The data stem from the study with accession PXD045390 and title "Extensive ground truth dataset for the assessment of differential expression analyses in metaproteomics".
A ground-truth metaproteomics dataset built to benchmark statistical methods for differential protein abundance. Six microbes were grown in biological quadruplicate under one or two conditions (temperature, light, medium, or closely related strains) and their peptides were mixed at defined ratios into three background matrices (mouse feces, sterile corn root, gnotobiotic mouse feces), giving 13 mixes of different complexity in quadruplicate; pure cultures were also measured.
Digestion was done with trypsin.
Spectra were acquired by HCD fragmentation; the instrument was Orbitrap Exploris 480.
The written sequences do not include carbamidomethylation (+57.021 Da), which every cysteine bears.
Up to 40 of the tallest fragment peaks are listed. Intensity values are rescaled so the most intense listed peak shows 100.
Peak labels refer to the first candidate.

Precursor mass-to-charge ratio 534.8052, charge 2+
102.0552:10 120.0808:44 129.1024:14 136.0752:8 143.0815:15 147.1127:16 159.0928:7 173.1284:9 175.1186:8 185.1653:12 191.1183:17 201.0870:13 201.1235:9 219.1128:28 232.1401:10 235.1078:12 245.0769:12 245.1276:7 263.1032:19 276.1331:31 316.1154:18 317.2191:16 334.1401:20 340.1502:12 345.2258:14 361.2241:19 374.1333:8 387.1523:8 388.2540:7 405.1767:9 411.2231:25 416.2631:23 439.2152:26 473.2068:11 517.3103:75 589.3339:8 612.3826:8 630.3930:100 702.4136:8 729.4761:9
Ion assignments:
175.1186: y1+ +R
232.1401: y2+ +G
345.2258: y3+ +L
416.2631: y4+ +A
517.3103: y5+ +T
630.3930: y6+ +L
340.1502: b3+ +(-17.03)-QDL
439.2152: b4+ +V
612.3826: y6-H2O+
411.2231: a4+
Call: (-17.03)-QDLVLTALGR, confident, 99%
Modifications: cyclisation to pyroglutamate on the N-terminus; Elemental formula: C47H81N13O15; Calculated mass: 1067.5975 Da; Mass error: -1.6 ppm; Explained intensity: 41%; Bonds covered: 7 of 9; Order taken from the database: Q1-L3